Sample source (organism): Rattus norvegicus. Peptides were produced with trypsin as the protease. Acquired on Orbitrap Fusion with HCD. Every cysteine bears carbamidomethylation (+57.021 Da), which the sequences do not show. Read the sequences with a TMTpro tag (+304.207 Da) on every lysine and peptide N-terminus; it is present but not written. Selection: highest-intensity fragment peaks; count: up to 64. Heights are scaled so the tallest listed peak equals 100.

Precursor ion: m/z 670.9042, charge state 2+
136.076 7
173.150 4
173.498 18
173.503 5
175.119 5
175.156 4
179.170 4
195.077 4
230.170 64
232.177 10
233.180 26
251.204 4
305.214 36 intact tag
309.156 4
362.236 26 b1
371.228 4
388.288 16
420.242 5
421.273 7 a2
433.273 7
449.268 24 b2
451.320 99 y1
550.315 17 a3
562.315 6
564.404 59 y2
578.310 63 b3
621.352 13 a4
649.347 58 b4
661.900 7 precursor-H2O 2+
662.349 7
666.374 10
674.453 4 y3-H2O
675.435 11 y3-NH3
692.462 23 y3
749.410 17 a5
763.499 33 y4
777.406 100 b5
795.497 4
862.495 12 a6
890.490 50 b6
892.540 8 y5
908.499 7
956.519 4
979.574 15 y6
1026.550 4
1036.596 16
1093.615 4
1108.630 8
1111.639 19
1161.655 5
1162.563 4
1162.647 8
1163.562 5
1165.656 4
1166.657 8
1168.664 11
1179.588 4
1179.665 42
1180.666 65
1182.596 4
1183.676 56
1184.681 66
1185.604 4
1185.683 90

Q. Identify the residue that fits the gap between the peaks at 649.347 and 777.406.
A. Taking the difference yields 128.059, in agreement with glutamine (Q), residue mass 128.059.

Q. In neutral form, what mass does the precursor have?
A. 1339.794 Da, i.e. (m/z − 1.00728) × 2.

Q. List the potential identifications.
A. GSEAQLK 99%